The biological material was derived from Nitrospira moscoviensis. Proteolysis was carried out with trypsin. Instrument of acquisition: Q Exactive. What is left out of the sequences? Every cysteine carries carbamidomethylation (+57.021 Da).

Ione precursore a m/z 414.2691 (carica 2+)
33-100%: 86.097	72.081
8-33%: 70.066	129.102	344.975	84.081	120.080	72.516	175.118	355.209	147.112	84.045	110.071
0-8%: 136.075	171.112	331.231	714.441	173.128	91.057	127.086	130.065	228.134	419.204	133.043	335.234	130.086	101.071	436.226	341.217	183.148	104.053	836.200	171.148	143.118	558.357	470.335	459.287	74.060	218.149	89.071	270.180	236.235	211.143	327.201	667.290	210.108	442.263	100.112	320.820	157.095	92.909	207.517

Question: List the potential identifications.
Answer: LGVVQLAK
Match probability: 0.99

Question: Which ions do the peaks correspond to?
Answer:
y1: 147.11
y2: 218.15
y3: 331.23
y4: 459.29
y5: 558.36
y7: 714.44
b2: 171.11
b3: 270.18
y1-H2O: 129.10
y1-NH3: 130.09
y4-NH3: 442.26
a2: 143.12
internal-GV: 157.10
internal-VQ: 228.13
internal-VVQ: 327.20
internal-VQL: 341.22
immonium V: 72.08
immonium Q-NH3: 84.05
immonium K-NH3: 84.08
immonium L/I: 86.10
immonium Q: 101.07

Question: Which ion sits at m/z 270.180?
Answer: mz=270.180; ion=b3; description=the first 3 residues (LGV), charge 1+

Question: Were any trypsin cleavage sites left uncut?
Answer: Count: 0.

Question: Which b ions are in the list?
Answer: b2 and b3.

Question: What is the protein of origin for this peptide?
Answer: DUF374 domain-containing protein (NITMOv2_3531, A0A0K2GG50), residues 142 to 149.